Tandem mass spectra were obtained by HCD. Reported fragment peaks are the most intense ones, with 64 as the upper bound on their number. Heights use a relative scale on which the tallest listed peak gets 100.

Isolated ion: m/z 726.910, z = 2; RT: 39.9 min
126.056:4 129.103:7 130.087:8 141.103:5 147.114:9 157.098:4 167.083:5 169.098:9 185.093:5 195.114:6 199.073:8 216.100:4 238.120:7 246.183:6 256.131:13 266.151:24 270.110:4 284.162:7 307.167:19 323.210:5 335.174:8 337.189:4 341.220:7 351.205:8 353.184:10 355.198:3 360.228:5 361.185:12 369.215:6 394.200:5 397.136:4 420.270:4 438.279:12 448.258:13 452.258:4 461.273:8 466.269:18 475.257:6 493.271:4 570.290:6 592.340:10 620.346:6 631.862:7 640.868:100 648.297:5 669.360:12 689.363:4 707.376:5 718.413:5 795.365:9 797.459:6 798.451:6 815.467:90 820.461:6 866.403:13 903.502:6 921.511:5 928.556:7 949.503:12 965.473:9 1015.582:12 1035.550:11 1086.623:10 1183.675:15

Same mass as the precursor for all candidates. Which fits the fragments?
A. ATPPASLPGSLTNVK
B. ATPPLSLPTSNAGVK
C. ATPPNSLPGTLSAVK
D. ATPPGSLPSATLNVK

Answer: A

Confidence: high
Identified fragments: 640.87 = y13(2+), 815.47 = y8, 266.15 = PPA internal, 466.27 = PPASL internal, 1183.68 = y12, 256.13 = PAS internal, 1015.58 = y10, 592.34 = y12(2+), 353.18 = PPAS internal, 1086.62 = y11, 147.11 = y1, 169.10 = PA internal, 130.09 = y1-NH3, 461.27 = y4, 238.12 = PAS-H2O internal, 129.10 = y1-H2O, 631.86 = y13-H2O(2+), 928.56 = y9, 570.29 = PGSLTN internal, 195.11 = PP internal, 246.18 = y2, 620.35 = b7-H2O, 369.22 = PASL internal, 797.46 = y8-H2O, 718.41 = y7, 360.23 = y3, 141.10 = PA-CO internal, 216.10 = TN internal, 355.20 = SLPG internal